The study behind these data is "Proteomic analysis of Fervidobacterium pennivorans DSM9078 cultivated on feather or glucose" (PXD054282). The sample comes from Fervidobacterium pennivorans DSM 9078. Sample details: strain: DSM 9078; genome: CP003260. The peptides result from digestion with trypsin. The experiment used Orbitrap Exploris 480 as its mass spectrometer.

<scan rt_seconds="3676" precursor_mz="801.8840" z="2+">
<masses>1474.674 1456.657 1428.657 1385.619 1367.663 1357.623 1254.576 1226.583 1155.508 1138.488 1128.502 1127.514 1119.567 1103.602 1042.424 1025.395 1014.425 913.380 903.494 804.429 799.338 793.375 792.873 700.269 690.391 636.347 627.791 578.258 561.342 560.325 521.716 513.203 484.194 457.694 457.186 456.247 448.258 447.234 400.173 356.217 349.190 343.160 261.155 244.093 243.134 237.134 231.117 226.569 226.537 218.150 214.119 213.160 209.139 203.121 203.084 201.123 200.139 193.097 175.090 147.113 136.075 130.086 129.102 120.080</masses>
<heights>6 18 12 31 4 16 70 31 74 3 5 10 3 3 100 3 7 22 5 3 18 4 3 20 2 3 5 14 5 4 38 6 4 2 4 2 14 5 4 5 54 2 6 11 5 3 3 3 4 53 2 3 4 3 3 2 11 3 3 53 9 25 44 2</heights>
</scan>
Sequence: C[Pyro-carbamidomethyl]PSRTDVNELVMAK
How sure: 0.70
Observed mass: 1601.753 Da
Peaks accounted for: 129.10 y1-H2O, 130.09 y1-NH3, 147.11 y1, 175.09 MA-CO internal, 200.14 y2-H2O, 201.12 y2-NH3, 203.08 MA internal, 203.12 VM-CO internal, 213.16 LV internal, 214.12 VN internal, 218.15 y2, 231.12 VM internal, 243.13 EL internal, 244.09 NE internal, 343.16 VNE internal, 349.19 y3, 400.17 b7++, 448.26 y4, 456.25 VNEL internal, 484.19 b4, 513.20 b9-NH3++, 521.72 b9++, 561.34 y5, 578.26 b10++, 627.79 b11++, 690.39 y6, 700.27 b6, 792.87 p-H2O++, 793.38 p-NH3++, 799.34 b7, 804.43 y7, 903.49 y8, 913.38 b8, 1014.43 a9, 1025.40 b9-NH3, 1042.42 b9, 1119.57 y10, 1127.51 a10, 1138.49 b10-NH3, 1155.51 b10, 1226.58 a11, 1254.58 b11, 1357.62 a12, 1385.62 b12, 1428.66 a13, 1456.66 b13